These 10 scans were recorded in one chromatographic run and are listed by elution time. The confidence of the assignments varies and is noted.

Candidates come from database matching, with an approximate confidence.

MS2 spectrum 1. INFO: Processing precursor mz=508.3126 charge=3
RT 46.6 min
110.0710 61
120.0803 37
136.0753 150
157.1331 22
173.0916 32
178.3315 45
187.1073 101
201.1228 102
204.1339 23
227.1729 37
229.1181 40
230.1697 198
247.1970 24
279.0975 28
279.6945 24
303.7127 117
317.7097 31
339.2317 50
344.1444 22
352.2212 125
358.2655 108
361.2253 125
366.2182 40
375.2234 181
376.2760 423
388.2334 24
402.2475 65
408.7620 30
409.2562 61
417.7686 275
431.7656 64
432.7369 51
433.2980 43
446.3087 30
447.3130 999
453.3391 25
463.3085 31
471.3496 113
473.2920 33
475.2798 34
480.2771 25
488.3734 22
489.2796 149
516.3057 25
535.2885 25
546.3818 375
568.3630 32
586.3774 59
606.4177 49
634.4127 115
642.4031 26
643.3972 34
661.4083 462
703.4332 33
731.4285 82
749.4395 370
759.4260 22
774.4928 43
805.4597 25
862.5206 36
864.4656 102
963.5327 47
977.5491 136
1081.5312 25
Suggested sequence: [TMT6plex]-KLYDIDVAK[TMT6plex] - fairly high; else K[TMT6plex]LYDIDVAK[TMT6plex] - very low
These differ only in where the modification sits.
Bond coverage: 8 of 8 | Protein: Large ribosomal subunit protein uL23 (RPL23A, P62750) | Observed mass: 1521.916 Da
Peak labels (top candidate):
y2	447.3130
y4	661.4083
y1	376.2760
y3	546.3818
b4	749.4395
tag ion	230.1697
b4^2	375.2234
imm Y	136.0753
b6^2	489.2796
b6	977.5491
b3	634.4127
b2	471.3496
b1	358.2655
int(DI-28)	201.1228
b4-18	731.4285
b5^2	431.7656
a3	606.4177
y5	774.4928
b4-18^2	366.2182
int(DI)	229.1181
b2-18^2	227.1729
b5	862.5206
y4-18	643.3972
b3^2	317.7097
int(YD)	279.0975
b6-18^2	480.2771
b2-18	453.3391
int(DID)	344.1444

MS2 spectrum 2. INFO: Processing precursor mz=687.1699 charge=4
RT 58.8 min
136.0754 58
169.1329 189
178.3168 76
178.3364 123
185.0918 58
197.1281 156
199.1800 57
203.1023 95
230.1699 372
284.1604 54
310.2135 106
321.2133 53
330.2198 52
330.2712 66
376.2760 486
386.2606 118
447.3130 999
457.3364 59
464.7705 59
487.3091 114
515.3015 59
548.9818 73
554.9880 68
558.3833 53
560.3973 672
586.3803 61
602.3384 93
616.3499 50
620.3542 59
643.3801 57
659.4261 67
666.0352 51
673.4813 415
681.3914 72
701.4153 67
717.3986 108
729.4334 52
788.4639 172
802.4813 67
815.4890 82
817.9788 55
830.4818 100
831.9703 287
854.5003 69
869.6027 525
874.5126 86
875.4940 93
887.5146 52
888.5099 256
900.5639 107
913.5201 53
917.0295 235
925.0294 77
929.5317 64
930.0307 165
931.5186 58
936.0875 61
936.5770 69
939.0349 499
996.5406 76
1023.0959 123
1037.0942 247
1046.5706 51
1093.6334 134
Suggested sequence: TTVK[TMT6plex]ESATEEK[TMT6plex]LTPVLLAK[TMT6plex] - high
Bond coverage: 12 of 18 | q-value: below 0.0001 | Protein: Dynactin subunit 2 (DCTN2, Q13561) | Observed mass: 2744.650 Da
Peak labels:
y2	447.3130
y3	560.3973
y6	869.6027
b13^2	939.0349
y1	376.2760
y4	673.4813
tag ion	230.1699
b11^2	831.9703
b12^2	888.5099
b15^2	1037.0942
int(PV-28)	169.1329
b5	788.4639
b13-18^2	930.0307
int(PV)	197.1281
b16^2	1093.6334
int(K[TMT6plex]E)	487.3091
int(TEEK[TMT6plex])	717.3986
y12^2	900.5639
int(PVL)	310.2135
b2	203.1023
b6	875.4940
b11^3	554.9880
b4	659.4261
int(VK[TMT6plex]E)	586.3803
y13^2	936.0875
b7-18^2	464.7705
int(VK[TMT6plex])	457.3364
b2-18	185.0918
b3-18	284.1604
int(TVK[TMT6plex])	558.3833
b4-18^2	321.2133
b16^3	729.4334
b4^2	330.2198
int(EEK[TMT6plex])	616.3499

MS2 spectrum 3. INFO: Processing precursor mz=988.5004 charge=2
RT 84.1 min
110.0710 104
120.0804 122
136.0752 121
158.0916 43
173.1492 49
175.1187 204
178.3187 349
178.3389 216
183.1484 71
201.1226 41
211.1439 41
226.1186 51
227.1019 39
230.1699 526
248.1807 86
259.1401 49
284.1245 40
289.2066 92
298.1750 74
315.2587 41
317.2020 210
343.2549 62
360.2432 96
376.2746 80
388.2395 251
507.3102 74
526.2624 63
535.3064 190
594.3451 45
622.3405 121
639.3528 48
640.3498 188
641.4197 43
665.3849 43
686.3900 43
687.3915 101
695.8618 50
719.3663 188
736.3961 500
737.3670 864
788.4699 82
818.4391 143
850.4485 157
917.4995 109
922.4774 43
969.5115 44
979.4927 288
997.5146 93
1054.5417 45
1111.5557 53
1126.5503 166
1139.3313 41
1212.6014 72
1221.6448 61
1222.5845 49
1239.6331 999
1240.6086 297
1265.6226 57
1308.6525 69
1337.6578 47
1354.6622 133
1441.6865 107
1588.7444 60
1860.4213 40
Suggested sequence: [TMT6plex]-SAFSN[Deamidated]LFGGEPLSYTR - high
Bond coverage: 13 of 15 | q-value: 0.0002 | Protein: Transferrin receptor protein 1 (TFRC, P02786) | Observed mass: 1974.986 Da
Peak labels:
y11	1239.6331
b5	737.3670
tag ion	230.1699
y6	736.3961
b10	1240.6086
y9	979.4927
b2	388.2395
b1	317.2020
y1	175.1187
b3	535.3064
y10	1126.5503
b6	850.4485
y12	1354.6622
imm F	120.0804
imm Y	136.0752
b4	622.3405
y13	1441.6865
a2	360.2432
b7	997.5146
a1	289.2066
a3	507.3102
int(PLS)	298.1750
a10	1212.6014
int(PL-28)	183.1484
y4	526.2624
y14	1588.7444
b9	1111.5557
y2-17	259.1401
b10-18	1222.5845
y5	639.3528
b11	1337.6578
b8	1054.5417
a4	594.3451
y1-17	158.0916
int(LS)	201.1226
int(PL)	211.1439
int(GEP)	284.1245
int(EP)	227.1019

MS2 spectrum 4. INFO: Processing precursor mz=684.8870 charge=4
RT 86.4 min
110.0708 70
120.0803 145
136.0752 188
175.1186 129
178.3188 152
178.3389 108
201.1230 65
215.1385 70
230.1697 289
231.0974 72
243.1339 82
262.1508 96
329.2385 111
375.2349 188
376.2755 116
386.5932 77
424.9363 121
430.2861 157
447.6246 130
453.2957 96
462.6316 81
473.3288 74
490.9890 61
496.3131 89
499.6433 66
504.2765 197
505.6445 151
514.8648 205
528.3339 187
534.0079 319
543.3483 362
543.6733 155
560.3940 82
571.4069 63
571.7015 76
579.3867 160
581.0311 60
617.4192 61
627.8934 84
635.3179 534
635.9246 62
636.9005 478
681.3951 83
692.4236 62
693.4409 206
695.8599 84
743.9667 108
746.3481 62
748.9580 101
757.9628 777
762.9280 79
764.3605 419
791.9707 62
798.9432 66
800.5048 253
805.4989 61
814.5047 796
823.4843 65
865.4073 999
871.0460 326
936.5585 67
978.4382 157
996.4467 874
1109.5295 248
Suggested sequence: VTIK[TMT6plex]K[TMT6plex]EDLELIMTEMEISR - high
Bond coverage: 15 of 18 | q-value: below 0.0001 | Protein: Huntingtin-interacting protein K (HYPK, Q9NX55) | Observed mass: 2735.519 Da
Peak labels:
y7	865.4073
y8	996.4467
b10^2	814.5047
b9^2	757.9628
y5	635.3179
b7^2	636.9005
y6	764.3605
b11^2	871.0460
tag ion	230.1697
y9	1109.5295
b8^2	693.4409
b5^2	514.8648
y4	504.2765
y3	375.2349
b6^2	579.3867
y8-18	978.4382
b9^3	505.6445
y1	175.1186
b7^3	424.9363
b9-18^2	748.9580
y2	262.1508
b7-18^2	627.8934
int(LE)	243.1339
b8^3	462.6316
b6^3	386.5932
int(TE)	231.0974
int(TI)	215.1385
b12^2	936.5585
b2	201.1230
y6-18	746.3481
b10-18^2	805.4989
b11^3	581.0311

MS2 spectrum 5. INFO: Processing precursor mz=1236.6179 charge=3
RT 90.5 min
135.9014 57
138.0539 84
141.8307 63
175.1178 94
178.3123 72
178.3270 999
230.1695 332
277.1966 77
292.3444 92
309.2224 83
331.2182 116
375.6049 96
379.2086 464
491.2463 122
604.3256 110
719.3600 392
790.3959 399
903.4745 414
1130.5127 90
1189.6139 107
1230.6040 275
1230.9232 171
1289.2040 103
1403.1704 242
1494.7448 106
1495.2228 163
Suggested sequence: [TMT6plex]-TC[Carbamidomethyl]IDALPLTMNSSEK[TMT6plex]QETVC[Carbamidomethyl]IFGTGDFGR with an M+2 precursor - fairly high
Bond coverage: 8 of 28 | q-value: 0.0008 | Protein: Metalloreductase STEAP4 (STEAP4, Q687X5) | Observed mass: 3706.832 Da (M+2 peak)
Peak labels:
y3	379.2086
b6	903.4745
b5	790.3959
b4	719.3600
tag ion	230.1695
b2	491.2463
b1	331.2182
b3	604.3256
y1	175.1178

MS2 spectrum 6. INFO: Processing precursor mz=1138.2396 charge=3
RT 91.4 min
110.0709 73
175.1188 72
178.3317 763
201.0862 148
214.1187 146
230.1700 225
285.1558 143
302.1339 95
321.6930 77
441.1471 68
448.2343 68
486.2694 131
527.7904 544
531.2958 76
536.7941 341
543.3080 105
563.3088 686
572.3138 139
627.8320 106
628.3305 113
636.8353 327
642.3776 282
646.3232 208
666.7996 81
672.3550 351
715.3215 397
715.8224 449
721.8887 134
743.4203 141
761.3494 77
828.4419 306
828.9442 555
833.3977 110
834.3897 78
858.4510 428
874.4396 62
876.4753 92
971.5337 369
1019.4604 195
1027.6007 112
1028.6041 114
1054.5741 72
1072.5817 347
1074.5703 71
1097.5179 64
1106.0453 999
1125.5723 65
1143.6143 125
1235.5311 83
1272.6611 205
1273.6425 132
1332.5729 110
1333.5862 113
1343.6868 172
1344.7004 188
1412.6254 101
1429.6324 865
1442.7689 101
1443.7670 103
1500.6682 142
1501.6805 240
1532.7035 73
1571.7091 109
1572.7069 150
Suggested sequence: [TMT6plex]-QNAVTDLTAEAVNVAIAAPPSEGEANAELC[Carbamidomethyl]R with an M+2 precursor - high
Bond coverage: 19 of 30 | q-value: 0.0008 | Protein: UPF0235 protein C15orf40 (C15orf40, Q8WUR7) | Observed mass: 3411.697 Da (M+2 peak)
Peak labels:
y13	1429.6324
y13^2 M+1	715.8224
b6	858.4510
y13^2	715.3215
b7	971.5337
b8	1072.5817
b4	642.3776
y14 M+1	1501.6805
tag ion	230.1700
b10	1272.6611
y9	1019.4604
b11 M+1	1344.7004
b11	1343.6868
y15 M+1	1572.7069
int(NAV)	285.1558
y14	1500.6682
b5	743.4203
b9	1143.6143
y12 M+1	1333.5862
y7	833.3977
y12	1332.5729
y15	1571.7091
b3	543.3080
b12 M+1	1443.7670
y13-17	1412.6254
b12	1442.7689
int(TAE)	302.1339
y11	1235.5311
y12^2	666.7996
y16-17^2	834.3897
y1	175.1188
b8-18	1054.5741
y3	448.2343

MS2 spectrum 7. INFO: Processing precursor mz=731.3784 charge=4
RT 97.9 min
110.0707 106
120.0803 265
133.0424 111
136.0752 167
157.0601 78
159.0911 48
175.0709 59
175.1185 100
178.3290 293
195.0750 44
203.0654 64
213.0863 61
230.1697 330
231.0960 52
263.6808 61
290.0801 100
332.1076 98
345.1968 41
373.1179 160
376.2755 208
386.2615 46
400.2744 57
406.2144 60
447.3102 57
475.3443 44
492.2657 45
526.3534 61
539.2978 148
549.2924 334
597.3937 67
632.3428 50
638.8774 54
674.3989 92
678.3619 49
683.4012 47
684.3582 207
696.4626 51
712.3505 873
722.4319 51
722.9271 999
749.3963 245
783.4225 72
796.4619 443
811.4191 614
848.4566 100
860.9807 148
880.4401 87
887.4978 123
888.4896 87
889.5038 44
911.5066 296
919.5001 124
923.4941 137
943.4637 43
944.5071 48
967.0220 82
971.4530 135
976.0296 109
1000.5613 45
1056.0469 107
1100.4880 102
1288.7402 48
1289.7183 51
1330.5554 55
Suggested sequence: [TMT6plex]-DFGYVC[Carbamidomethyl]ETEFPAK[TMT6plex]AVAEFLNR with an M+1 precursor - high
Bond coverage: 17 of 20 | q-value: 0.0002 | Protein: Transcription factor AP-2-alpha (TFAP2A, P05549) | Observed mass: 2921.484 Da (M+1 peak)
Peak labels:
y11^2	722.9271
b4	712.3505
b5	811.4191
y12^2	796.4619
b3	549.2924
tag ion	230.1697
y14^2	911.5066
imm F	120.0803
y6	749.3963
a4	684.3582
imm Y	136.0752
y13^2	860.9807
b6	971.4530
y8	919.5001
imm C(cam)	133.0424
y15^2	976.0296
y16^2	1056.0469
b7	1100.4880
int(C[Carbamidomethyl]E)	290.0801
y1	175.1185
y7	848.4566
y10^2	674.3989
y15-18^2	967.0220
a5	783.4225
int(PAK[TMT6plex]A)	597.3937
int(ET-18)	213.0863
int(PAK[TMT6plex])	526.3534
y9^2	638.8774
int(ET)	231.0960
int(PAK[TMT6plex]AV)	696.4626
y5	678.3619
b2	492.2657
b1	345.1968

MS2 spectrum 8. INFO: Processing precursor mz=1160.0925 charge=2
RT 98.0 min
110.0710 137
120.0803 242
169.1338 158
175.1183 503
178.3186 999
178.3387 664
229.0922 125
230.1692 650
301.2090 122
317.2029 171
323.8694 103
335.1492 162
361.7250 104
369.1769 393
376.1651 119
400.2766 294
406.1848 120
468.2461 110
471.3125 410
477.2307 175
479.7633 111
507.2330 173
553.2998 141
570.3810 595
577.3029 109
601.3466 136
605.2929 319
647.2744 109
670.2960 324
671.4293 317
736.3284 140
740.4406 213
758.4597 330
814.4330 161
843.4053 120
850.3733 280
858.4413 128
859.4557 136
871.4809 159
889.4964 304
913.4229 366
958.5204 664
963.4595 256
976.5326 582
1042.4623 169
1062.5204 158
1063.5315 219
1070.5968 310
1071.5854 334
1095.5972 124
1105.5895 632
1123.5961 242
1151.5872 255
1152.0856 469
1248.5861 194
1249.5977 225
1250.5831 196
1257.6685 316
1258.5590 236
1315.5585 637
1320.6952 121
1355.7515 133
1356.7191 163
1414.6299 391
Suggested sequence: [TMT6plex]-SC[Carbamidomethyl]QMNLVADLVQEVQQAR with an M+1 precursor - high
Bond coverage: 11 of 17 | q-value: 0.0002 | Protein: FAS-associated death domain protein (FADD, Q13158) | Observed mass: 2318.170 Da (M+1 peak)
Peak labels:
tag ion	230.1692
y1	175.1183
b3	605.2929
y9	1070.5968
b5	850.3733
b6	963.4595
b9 M+1	1249.5977
b7 M+1	1063.5315
b9	1248.5861
b2	477.2307
b1	317.2029
b7	1062.5204
b4	736.3284
y5	601.3466
y12	1355.7515
y7	858.4413
a3	577.3029

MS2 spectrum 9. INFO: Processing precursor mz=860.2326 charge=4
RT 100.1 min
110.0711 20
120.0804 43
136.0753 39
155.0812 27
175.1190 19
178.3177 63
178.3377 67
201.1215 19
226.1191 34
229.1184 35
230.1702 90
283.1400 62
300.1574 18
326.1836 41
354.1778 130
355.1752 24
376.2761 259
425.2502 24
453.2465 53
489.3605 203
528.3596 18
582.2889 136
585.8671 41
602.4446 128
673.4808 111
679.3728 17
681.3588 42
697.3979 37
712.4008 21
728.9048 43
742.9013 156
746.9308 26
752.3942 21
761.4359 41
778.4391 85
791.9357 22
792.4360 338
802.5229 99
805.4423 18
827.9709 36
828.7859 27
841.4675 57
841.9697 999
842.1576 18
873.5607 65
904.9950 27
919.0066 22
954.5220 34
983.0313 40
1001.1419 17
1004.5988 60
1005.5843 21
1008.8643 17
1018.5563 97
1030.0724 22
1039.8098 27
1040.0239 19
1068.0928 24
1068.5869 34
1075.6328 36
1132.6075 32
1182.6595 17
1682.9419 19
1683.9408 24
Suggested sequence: [TMT6plex]-AVK[TMT6plex]NAIDD[Dehydrated]GC[Carbamidomethyl]VVPGAGAVEVAMAEALIK[TMT6plex] - medium; else [TMT6plex]-AVK[TMT6plex]NAID[Dehydrated]DGC[Carbamidomethyl]VVPGAGAVEVAMAEALIK[TMT6plex] - very low
These differ only in where the modification sits.
Protein: T-complex protein 1 subunit zeta (CCT6A, P40227) | Observed mass: 3436.901 Da
Peak labels (top candidate):
b12^2	841.9697
b11^2	792.4360
y1	376.2761
y2	489.3605
b10^2	742.9013
int(PGAGA)	354.1778
y3	602.4446
y4	673.4808
y5	802.5229
b17^2	1018.5563
tag ion	230.1702
y6	873.5607
int(PGAG)	283.1400
y7	1004.5988
int(PGAGAV)	453.2465
b7^2	585.8671
b16^2	983.0313
y8	1075.6328
int(ID)	229.1184
int(PGA)	226.1191
b15^2	954.5220
b18^2 M+1	1068.5869
b19^2	1132.6075
int(PG)	155.0812
b12 M+1	1683.9408
b18^2	1068.0928
b14^2	919.0066
b12	1682.9419
int(ID-28)	201.1215
int(AID)	300.1574

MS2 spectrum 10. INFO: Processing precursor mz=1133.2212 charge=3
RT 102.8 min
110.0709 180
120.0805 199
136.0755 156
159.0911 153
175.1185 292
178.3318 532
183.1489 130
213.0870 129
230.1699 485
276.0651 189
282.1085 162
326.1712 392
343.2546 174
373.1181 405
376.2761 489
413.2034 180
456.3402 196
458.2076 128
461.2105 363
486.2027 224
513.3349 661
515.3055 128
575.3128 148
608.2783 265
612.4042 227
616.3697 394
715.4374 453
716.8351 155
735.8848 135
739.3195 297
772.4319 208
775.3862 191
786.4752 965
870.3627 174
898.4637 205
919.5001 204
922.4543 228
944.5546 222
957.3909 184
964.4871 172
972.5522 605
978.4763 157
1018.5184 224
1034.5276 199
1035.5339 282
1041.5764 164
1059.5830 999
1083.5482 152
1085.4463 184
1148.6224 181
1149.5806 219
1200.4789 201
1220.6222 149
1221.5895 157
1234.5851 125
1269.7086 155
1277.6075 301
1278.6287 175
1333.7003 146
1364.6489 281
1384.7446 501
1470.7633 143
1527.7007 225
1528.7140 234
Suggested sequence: [TMT6plex]-LLC[Carbamidomethyl]VAWSPLDPDC[Carbamidomethyl]IYSGADDFC[Carbamidomethyl]VHK[TMT6plex] with an M+1 precursor - high
Bond coverage: 18 of 24 | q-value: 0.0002 | Protein: Gem-associated protein 5 (GEMIN5, Q8TEQ6) | Observed mass: 3396.642 Da (M+1 peak)
Peak labels:
b7	1059.5830
b5	786.4752
y2	513.3349
b6	972.5522
b10	1384.7446
y1	376.2761
tag ion	230.1699
b4	715.4374
int(PDC[Carbamidomethyl])	373.1181
b3	616.3697
int(PLD)	326.1712
y9	1277.6075
y6 M+1	1035.5339
y10	1364.6489
y11 M+1	1528.7140
y3	612.4042
y11	1527.7007
int(PDC[Carbamidomethyl]I)	486.2027
a6	944.5546
y4	772.4319
y5	919.5001
y6	1034.5276
imm F	120.0805
b2	456.3402
int(DC[Carbamidomethyl])	276.0651
int(SPLD)	413.2034
imm H	110.0709
b1	343.2546
b7-18	1041.5764
imm Y	136.0755
b9	1269.7086
imm W	159.0911
int(DP)	213.0870

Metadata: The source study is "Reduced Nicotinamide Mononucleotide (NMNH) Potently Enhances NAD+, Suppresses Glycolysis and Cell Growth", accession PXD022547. The sample comes from Homo sapiens. Sample details: material: cultured cells. Protein digestion was performed with trypsin. Fragmentation: HCD; instrument: Orbitrap Fusion Lumos.